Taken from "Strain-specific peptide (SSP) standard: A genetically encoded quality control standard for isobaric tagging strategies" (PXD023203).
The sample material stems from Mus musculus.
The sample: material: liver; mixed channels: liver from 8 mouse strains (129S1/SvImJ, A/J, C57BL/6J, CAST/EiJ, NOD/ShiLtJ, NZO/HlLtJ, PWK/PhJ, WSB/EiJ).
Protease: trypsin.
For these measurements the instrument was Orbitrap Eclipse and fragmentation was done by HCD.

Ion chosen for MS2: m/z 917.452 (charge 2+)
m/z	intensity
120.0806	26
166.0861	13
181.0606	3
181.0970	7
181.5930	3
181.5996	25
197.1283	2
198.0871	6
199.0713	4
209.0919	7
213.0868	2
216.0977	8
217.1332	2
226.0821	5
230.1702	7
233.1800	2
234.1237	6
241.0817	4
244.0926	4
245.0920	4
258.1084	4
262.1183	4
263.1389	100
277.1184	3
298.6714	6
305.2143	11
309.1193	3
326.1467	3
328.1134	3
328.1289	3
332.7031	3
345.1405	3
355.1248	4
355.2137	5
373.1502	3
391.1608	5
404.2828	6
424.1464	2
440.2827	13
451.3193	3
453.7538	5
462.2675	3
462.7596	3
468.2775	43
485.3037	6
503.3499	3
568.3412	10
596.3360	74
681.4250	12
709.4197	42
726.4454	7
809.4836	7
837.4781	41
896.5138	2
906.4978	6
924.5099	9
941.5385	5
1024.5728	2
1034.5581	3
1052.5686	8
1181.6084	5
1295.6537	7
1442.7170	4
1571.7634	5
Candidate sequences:
* (tmtpro)-YQLQSQENFEPF, 0.99
Modified residues: a TMTpro tag on the N-terminus
Theoretical neutral mass: 1832.8906 Da
Matched intensity: 77%
Bonds covered: 11 of 11
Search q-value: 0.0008
Taxon: Mus musculus
Observed mass: 1832.889 Da
Termini: one end was not made by the enzyme
Order not shown by the fragments: none
Peaks accounted for: y1 +F at 166.0861, y2 +P at 263.1389, b1 +(tmtpro)-Y at 468.2775, b2 +Q at 596.3360, b3 +L at 709.4197, b4 +Q at 837.4781, b5 +S at 924.5099, b6 +Q at 1052.5686, b7 +E at 1181.6084, b8 +N at 1295.6537, b9 +F at 1442.7170, b10 +E at 1571.7634, b5-H2O at 906.4978, b6-H2O at 1034.5581, a1 at 440.2827, a2 at 568.3412, a3 at 681.4250, a4 at 809.4836, a5 at 896.5138, a6 at 1024.5728, int QS-H2O at 198.0871, int QS at 216.0977, int EN-H2O at 226.0821, int NF-CO at 234.1237, int EN at 244.0926, int QE at 258.1084, int NF at 262.1183, int FE at 277.1184, int SQE at 345.1405, int ENF-H2O at 373.1502, int ENF at 391.1608, immonium F at 120.0806, intact tag at 305.2143